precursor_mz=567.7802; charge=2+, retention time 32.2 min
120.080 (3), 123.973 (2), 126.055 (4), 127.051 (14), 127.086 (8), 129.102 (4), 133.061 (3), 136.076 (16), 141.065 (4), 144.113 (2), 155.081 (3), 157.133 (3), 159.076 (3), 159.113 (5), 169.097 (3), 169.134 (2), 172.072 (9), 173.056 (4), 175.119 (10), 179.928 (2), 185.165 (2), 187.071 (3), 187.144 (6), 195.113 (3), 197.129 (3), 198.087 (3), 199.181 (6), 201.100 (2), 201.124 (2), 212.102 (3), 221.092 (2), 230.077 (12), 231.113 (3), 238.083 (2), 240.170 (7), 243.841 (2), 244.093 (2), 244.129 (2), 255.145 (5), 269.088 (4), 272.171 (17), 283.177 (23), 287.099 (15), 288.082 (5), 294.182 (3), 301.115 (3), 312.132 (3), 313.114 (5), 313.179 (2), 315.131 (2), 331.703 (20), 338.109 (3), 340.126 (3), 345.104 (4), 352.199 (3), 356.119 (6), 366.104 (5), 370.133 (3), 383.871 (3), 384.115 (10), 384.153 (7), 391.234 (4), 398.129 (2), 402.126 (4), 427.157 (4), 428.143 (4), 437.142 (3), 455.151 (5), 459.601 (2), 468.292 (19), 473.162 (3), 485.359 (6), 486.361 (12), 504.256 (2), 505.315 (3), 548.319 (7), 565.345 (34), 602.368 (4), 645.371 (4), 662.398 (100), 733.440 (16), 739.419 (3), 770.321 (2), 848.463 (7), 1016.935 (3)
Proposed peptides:
1) GGGDDAPPPVPR 99%
Modified residues: none
Calculated mass: 1133.5465 Da
Mass error: -0.6 ppm
Backbone bonds with an ion: 8 of 11
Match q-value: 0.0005
From protein: Myosin (PTSG_03041, F2U432)
Protein positions: 927-938
Taxon: Salpingoeca rosetta
Measured neutral mass: 1133.546 Da
Residues the ladder does not order: P9-V10
Fragment annotation: y1 (175.12), y2 (272.17), y4 (468.29), y5 (565.35), y6 (662.40), y6++ (331.70), y7 (733.44), y8 (848.46), b3 (172.07), b4 (287.10), b5 (402.13), b6 (473.16), y2-NH3 (255.15), y5-NH3 (548.32), y6-NH3 (645.37), b4-H2O (269.09), b5-H2O (384.12), b6-H2O (455.15), DA-CO internal (159.08), AP internal (169.10), PV-CO internal (169.13), GD internal (173.06), DA internal (187.07), PP internal (195.11), PV internal (197.13), GGD internal (230.08), GDD internal (288.08), PPV internal (294.18), GGDD internal (345.10), PPPV internal (391.23)

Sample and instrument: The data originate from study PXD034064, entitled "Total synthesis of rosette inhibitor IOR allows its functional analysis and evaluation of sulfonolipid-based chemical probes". The study examines the function and protein binding partners of the bacterial sulfonolipid IOR-1A, an inhibitor of rosette formation in the choanoflagellate Salpingoeca rosetta. Synthetic photoaffinity IOR probes were applied to live cells or lysates of S. rosetta and of the bacteria Algoriphagus machipongonensis and Echinicola pacifica. After UV crosslinking, probe-bound proteins were enriched and identified by chemical proteomics. The proteins underwent trypsin digestion.